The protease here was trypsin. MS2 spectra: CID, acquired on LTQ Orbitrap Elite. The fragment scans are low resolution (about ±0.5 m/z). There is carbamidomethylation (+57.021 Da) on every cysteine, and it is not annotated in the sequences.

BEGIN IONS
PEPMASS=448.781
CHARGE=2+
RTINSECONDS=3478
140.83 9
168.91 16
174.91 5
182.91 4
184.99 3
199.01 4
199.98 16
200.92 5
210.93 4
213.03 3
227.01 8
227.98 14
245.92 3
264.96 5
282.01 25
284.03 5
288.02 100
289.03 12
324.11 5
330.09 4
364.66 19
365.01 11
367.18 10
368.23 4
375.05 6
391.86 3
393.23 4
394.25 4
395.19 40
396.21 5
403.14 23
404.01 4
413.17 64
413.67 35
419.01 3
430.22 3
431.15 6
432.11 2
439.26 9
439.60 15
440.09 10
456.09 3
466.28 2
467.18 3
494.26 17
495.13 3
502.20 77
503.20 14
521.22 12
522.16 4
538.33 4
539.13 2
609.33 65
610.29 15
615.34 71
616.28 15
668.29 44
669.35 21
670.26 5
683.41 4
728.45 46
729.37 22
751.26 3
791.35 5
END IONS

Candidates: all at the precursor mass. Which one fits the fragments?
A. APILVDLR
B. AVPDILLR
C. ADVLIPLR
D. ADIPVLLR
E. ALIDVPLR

A. b and y ion matches: 13 for A, 4 for B, 4 for C, 4 for D and 5 for E.

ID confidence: 0.99
Fragment annotation: y1 174.91 | y2 288.02 | y3 403.14 | y4 502.20 | y5 615.34 | y6 728.45 | y6²⁺ 364.66 | y7²⁺ 413.17 | b2 168.91 | b3 282.01 | b4 395.19 | b5 494.26 | b6 609.33 | a4 367.18 | a5 466.28 | prec-H2O²⁺ 439.60 | b4 M+1 396.21 | y3 M+1 404.01 | b5 M+1 495.13 | y4 M+1 503.20 | b6 M+1 610.29 | y5 M+1 616.28 | y6 M+1 729.37